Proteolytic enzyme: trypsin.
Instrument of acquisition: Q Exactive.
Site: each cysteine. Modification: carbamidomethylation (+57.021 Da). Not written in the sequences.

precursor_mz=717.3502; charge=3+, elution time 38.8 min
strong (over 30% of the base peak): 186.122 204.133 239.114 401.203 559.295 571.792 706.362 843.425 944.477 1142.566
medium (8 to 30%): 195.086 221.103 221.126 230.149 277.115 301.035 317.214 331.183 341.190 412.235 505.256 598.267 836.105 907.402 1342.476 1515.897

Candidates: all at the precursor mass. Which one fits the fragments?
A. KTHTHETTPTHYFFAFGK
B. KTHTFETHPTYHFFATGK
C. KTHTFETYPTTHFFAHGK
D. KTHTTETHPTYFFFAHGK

KTHTFETYPTTHFFAHGK, candidate C. In terms of matched b and y ions, the counts are 2 for A, 2 for B, 10 for C and 6 for D.

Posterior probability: 99%
Interpreted peaks: 204.13 (y2); 341.19 (y3); 412.24 (y4); 559.30 (y5); 706.36 (y6); 843.43 (y7); 944.48 (y8); 1142.57 (y10); 571.79 (y10 2+); 230.15 (b2); 186.12 (y2-H2O); 195.09 (HG internal); 221.10 (TH-H2O internal); 239.11 (TH internal); 277.12 (FE internal)